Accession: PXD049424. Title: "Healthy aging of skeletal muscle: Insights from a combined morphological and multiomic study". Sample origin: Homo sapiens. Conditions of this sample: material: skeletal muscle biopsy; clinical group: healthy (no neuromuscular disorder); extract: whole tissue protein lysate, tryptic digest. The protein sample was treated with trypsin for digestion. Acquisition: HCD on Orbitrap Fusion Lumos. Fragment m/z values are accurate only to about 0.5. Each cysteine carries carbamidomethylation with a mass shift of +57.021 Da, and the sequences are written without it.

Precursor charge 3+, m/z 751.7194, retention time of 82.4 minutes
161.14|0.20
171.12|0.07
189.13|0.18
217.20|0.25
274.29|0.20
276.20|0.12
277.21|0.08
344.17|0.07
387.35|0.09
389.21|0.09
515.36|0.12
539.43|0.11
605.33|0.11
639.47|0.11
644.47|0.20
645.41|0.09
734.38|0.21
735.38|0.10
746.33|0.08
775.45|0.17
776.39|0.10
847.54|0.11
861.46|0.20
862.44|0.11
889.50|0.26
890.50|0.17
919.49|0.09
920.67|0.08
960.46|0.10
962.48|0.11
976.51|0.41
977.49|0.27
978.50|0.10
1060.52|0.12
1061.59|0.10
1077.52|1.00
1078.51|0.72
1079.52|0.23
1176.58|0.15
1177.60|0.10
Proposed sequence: not identified
Measured neutral mass: 2252.136 Da